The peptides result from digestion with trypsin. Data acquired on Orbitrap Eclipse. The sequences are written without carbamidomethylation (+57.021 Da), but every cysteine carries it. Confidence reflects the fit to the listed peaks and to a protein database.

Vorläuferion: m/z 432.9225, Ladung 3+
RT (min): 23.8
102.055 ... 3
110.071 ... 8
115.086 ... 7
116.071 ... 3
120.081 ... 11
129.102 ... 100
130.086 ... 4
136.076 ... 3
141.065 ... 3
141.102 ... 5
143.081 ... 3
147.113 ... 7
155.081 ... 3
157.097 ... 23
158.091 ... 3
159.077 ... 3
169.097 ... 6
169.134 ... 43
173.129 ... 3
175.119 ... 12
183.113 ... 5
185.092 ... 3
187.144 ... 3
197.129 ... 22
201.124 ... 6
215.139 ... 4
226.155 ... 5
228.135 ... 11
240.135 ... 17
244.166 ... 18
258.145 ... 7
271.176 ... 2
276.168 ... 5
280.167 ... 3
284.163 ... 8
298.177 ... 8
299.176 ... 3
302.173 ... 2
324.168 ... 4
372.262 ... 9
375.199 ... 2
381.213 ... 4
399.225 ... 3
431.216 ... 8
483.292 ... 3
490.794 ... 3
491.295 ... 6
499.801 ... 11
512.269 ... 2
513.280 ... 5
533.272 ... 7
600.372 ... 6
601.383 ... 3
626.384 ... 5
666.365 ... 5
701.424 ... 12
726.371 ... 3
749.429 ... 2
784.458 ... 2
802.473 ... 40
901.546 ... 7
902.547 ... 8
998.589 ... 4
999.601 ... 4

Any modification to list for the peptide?
None.

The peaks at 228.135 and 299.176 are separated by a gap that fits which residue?
Gap 71.041: alanine (A), residue mass 71.037.

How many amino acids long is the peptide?
The peptide has 13 residues.

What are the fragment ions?
129.102 (a2) | 169.134 (internal PV-28) | 802.473 (y7) | 157.097 (b2) | 197.129 (internal PV) | 244.166 (y2) | 240.135 (internal AAP) | 701.424 (y6) | 228.135 (b3) | 499.801 (y9^2) | 372.262 (y3) | 284.163 (internal VTT-18) | 298.177 (internal PVT) | 431.216 (internal TTVE) | 902.547 (y8 iso1) | 901.546 (y8) | 147.113 (y1) | 115.086 (internal AA-28) | 258.145 (internal EK) | 201.124 (internal VT) | 600.372 (y5) | 169.097 (internal AP) | 226.155 (y2-18) | 183.113 (internal VT-18) | 141.102 (internal AP-28) | 130.086 (y1-17) | 998.589 (y9) | 102.055 (imm(E)) | 280.167 (internal PVT-18) | 490.794 (y9-18^2) | 143.081 (internal AA) | 299.176 (b4) | 173.129 (internal VT-28) | 399.225 (internal PVTT) | 483.292 (y4-18) | 271.176 (a4) | 302.173 (internal VTT) | 784.458 (y7-18)

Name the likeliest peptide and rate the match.
- GVAAPVTTVEKPK (very strong, 99%)

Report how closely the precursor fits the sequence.
The error is +0.6 ppm, given a calculated m/z of 432.9222.

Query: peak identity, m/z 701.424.
The ion observed at m/z 701.424 is y6. It represents the last 6 residues (TVEKPK), charge 1+.

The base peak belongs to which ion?
The identity of the m/z 129.102 peak is a2: the first 2 residues (GV), charge 1+, minus CO.